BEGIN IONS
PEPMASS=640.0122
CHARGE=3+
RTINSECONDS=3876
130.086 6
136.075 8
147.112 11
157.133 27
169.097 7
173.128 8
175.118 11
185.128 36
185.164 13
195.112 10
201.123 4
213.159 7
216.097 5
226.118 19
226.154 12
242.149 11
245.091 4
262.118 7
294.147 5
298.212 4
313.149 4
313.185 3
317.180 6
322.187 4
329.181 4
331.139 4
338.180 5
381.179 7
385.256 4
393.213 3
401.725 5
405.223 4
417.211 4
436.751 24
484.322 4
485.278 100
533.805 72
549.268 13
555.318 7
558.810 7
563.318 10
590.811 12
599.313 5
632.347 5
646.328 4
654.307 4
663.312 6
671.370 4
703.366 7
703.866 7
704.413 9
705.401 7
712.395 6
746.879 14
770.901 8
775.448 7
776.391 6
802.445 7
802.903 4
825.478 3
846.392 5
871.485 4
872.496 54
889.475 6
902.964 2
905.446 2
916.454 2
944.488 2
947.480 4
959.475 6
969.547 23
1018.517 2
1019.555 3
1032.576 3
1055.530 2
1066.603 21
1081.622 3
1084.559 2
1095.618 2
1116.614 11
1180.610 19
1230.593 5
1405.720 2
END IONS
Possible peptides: {"IALQSPQPGHIINPASM[+15.9949]K": "confident, 99%"}
PTMs: oxidation on M17
Monoisotopic mass: 1917.0142 Da
Precursor mass error: +0.3 ppm
Cleavages seen: 13 of 17
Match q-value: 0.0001
Source protein: Proliferation marker protein Ki-67 (Mki67, E9PVX6)
Protein positions: 1821-1838
Species: Mus musculus
Peak identities: y(1) = 147.11, y(2) = 294.15, y(3) = 381.18, y(5) = 549.27, y(6) = 663.31, y(7) = 776.39, y(8) = 889.48, y(11) = 1180.61, y(11)^2+ = 590.81, y(13) = 1405.72, y(13)^2+ = 703.37, y(14)^2+ = 746.88, y(17)^2+ = 902.96, b(2) = 185.13, b(3) = 298.21, y(1)-17 = 130.09, y(3)-64 = 317.18, y(6)-64 = 599.31, y(7)-64 = 712.40, y(8)-64 = 825.48, y(10)-64 = 1019.56, y(11)-64 = 1116.61, y(11)-64^2+ = 558.81, y(12)-17^2+ = 646.33, y(13)-64^2+ = 671.37, a(2) = 157.13, int. QSP = 313.15, int. ALQ = 313.19, int. LQS = 329.18, int. PGHI = 405.22, int. PGHIIN = 632.35, y(13)^2+ 13C = 703.87
Probably mixed in: VLPPPAGYVPIR, 2+, precursor 639.88. Ions: y(1) = 175.12, b(2) = 213.16, y(3) = 385.26, y(4) = 484.32, y(7) = 775.45, y(8) = 872.50, y(9) = 969.55, y(10) = 1066.60

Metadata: Organism(s): Mus musculus. Proteolysis was carried out with trypsin. Spectra were acquired on Q Exactive HF.